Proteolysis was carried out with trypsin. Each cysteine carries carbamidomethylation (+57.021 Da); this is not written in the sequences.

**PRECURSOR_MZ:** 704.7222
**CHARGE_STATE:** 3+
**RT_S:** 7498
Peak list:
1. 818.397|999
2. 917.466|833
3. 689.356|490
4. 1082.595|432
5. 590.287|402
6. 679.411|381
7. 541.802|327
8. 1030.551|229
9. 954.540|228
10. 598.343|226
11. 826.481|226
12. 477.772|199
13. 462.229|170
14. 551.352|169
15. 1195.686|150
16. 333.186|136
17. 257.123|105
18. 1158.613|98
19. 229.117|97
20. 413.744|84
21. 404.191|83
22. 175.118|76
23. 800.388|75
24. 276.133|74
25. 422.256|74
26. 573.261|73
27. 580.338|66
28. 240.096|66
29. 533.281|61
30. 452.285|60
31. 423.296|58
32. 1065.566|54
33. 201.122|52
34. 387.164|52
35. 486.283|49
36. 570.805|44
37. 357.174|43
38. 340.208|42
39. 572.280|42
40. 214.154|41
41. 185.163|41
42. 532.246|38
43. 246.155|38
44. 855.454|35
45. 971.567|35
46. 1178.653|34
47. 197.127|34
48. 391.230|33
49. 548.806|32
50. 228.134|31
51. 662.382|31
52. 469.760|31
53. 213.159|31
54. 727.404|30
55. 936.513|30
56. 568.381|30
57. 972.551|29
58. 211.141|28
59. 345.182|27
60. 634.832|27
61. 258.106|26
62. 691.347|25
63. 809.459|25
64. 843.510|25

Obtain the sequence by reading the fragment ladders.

A precursor at m/z 704.7222 with charge 3+ means a neutral mass of 2111.145 Da.

y series (read from the C-terminus; start 19.018, water plus a proton):
y1 175.118: +156.100 = R
y2 246.155: +71.037 = A
y3 333.186: +87.031 = S
y4 462.229: +129.043 = E
y5 590.287: +128.058 = Q
y6 689.356: +99.069 = V
y7 818.397: +129.041 = E
y8 917.466: +99.069 = V
y9 1030.551: +113.085 = L/I
y10 1158.613: +128.062 = Q
Subtract the last y ion from the whole peptide (MH+): 953.54 = a gap, not read here

b ions, from the N-terminus, starting at a proton (1.007):
b2 197.127: +196.120 = perhaps P + V (order unknown)
b4 423.296: +226.169 = possibly L/I + L/I
b5 551.352: +128.056 = Q
b6 679.411: +128.059 = Q
b7 826.481: +147.070 = F
b8 954.540: +128.059 = Q
b9 1082.595: +128.055 = Q
b10 1195.686: +113.091 = L/I

These singly charged ions give only part of the sequence: [196.120 Da][226.169 Da]QQFQQLVEVQESAR. Mass does not tell L from I, so L stands for either.

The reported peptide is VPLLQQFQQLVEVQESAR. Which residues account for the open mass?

196.120 Da is VP, whose residues add up to 196.121.
226.169 Da is LL, whose residues add up to 226.168.
Peptide mass: 2111.138 Da (calculated).

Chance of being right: 95%
Matched peaks: 175.118 y1 | 185.163 int(LV-CO) | 197.127 b2 | 201.122 int(VE-CO) | 211.141 int(PL) | 213.159 int(LV) | 228.134 int(VQ) | 229.117 int(VE) | 240.096 int(QE-H2O) | 246.155 y2 | 257.123 int(QQ) | 258.106 int(QE) | 276.133 int(QF) | 333.186 y3 | 345.182 y6++ | 357.174 int(EVQ) | 404.191 int(QQF) | 423.296 b4 | 452.285 int(PLLQ) | 462.229 y4 | 532.246 int(QQFQ) | 551.352 b5 | 570.805 y10-H2O++ | 572.280 y5-H2O | 573.261 y5-NH3 | 590.287 y5 | 634.832 y11-H2O++ | 662.382 b6-NH3 | 679.411 b6 | 689.356 y6 | 800.388 y7-H2O | 809.459 b7-NH3 | 818.397 y7 | 826.481 b7 | 917.466 y8 | 954.540 b8 | 1030.551 y9 | 1065.566 b9-NH3 | 1082.595 b9 | 1158.613 y10 | 1178.653 b10-NH3 | 1195.686 b10